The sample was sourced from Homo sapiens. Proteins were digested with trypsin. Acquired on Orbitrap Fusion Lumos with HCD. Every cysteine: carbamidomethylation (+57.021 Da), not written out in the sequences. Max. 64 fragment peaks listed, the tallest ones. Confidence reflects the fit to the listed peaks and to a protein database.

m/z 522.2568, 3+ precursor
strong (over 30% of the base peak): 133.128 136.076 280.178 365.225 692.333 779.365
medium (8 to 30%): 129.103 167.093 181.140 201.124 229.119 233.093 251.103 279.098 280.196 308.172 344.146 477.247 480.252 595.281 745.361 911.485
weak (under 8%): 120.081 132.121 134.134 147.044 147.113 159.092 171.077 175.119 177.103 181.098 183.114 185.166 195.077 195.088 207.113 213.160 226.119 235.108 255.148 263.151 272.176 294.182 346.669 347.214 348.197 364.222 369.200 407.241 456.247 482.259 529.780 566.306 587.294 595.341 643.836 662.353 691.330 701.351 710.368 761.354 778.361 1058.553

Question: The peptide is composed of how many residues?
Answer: 13 amino acid residues.

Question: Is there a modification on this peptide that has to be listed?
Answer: Yes. To be listed: a SILAC label on K6 and a heavy SILAC label on R13.

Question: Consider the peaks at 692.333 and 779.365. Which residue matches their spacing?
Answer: Peak-to-peak difference 87.032; matches serine (S), residue mass 87.032.

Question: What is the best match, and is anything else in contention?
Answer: YDLDFK[Label:2H(4)]SPDDPSR[Label:13C(6)] (secure)

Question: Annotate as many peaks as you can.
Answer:
y1 181.140
y3 365.225
y3 2+ 183.114
y4 480.252
y5 595.281
y6 692.333
y6 2+ 346.669
y7 779.365
y8 911.485
y8 2+ 456.247
y9 1058.553
y9 2+ 529.780
y10 2+ 587.294
y11 2+ 643.836
y12 2+ 701.351
b2 279.098
y3-H2O 347.214
y3-NH3 348.197
y7-H2O 761.354
a2 251.103
internal DL-CO 201.124
internal DL 229.119
internal FK[Label:2H(4)] 280.196
internal DLD 344.146
internal DFK[Label:2H(4)]S 482.259
imm(F) 120.081
imm(Y) 136.076